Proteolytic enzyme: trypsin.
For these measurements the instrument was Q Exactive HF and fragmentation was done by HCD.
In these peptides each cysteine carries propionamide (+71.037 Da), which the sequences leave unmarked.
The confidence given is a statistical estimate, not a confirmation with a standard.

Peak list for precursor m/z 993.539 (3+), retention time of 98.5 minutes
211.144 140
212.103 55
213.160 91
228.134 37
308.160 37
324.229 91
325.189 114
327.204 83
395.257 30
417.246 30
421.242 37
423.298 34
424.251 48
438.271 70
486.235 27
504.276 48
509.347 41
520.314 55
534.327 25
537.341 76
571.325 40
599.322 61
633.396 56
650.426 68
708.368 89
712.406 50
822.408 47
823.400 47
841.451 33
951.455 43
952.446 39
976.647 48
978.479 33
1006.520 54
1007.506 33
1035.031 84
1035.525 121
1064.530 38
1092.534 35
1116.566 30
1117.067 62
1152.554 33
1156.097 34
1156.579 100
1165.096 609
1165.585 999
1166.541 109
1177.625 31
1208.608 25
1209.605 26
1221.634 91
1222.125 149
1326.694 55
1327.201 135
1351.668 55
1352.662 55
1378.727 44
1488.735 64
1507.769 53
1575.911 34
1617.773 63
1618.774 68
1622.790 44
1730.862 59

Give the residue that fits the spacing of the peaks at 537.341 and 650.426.
The gap comes to 113.085. The residue that fits is leucine or isoleucine (L/I), residue mass 113.084.

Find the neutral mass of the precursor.
2977.595 Da, from (m/z − 1.00728) × 3.

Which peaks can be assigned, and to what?
211.14 is PL internal | 212.10 is NP internal | 213.16 is b_2 | 228.13 is LN internal | 324.23 is PLL internal | 325.19 is LNP internal | 327.20 is b_3 | 417.25 is y_4 | 424.25 is b_4 | 438.27 is LNPL internal | 486.24 is PYGPA internal | 504.28 is y_5 | 509.35 is a_5 | 520.31 is b_5-NH3 | 537.34 is b_5 | 599.32 is PYGPAL internal | 633.40 is b_6-NH3 | 650.43 is b_6 | 708.37 is y_7 | 822.41 is y_8 | 951.46 is y_9 | 1006.52 is y_18^2 | 1035.03 is y_19^2 | 1035.53 is y_19^2 iso1 | 1064.53 is y_10 | 1116.57 is y_20^2 | 1117.07 is y_20^2 iso1 | 1156.58 is y_21-NH3^2 | 1165.10 is y_21^2 | 1177.63 is y_11 | 1221.63 is y_22^2 | 1222.13 is y_22^2 iso1 | 1326.69 is y_24^2 | 1327.20 is y_24^2 iso1 | 1351.67 is y_12 | 1352.66 is y_12 iso1 | 1488.74 is y_13 | 1617.77 is y_14 | 1618.77 is y_14 iso1 | 1730.86 is y_15

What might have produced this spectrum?
1. VLNPLLPYGPALIEHCLLENGFSGNVK	firm, 99%

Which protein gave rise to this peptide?
Ribosome quality control complex subunit NEMF (NEMF, O60524), residues 186 to 212.